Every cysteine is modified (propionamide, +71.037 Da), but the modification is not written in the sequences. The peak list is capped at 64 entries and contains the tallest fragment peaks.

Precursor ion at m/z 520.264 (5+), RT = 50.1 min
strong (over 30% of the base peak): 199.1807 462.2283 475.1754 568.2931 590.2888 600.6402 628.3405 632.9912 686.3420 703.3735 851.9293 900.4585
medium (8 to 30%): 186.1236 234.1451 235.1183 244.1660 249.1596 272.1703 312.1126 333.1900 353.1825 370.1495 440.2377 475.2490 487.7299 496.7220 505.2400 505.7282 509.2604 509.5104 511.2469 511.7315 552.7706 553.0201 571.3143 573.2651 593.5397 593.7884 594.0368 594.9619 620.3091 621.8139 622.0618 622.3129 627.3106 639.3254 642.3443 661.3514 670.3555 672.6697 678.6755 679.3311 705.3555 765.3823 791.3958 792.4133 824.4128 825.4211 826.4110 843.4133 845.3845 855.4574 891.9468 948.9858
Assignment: LLYCHPPPGRDPVTFQHQHQR [90%]
Modifications: only the fixed ones | Monoisotopic mass: 2596.2870 Da | Cleavages seen: 8 of 20 | Species: Homo sapiens | Order not shown by the fragments: L1-C4, P8-D11, P12-Q16, H19-R21
Annotated peaks: 632.9912: y16+++, 199.1807: a2, 600.6402: y15+++, 900.4585: y15++, 851.9293: y14++, 568.2931: y4, 475.1754: internal YCH, 705.3555: y5, 948.9858: y16++, 440.2377: y3, 639.3254: y10++, 678.6755: y17+++, 891.9468: y15-NH3++, 353.1825: y5++, 843.4133: y14-NH3++

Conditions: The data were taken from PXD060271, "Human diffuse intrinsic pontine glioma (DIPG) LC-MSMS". The biological material was derived from Homo sapiens. The peptides result from digestion with trypsin. Instrument: Q Exactive HF (fragmentation by HCD).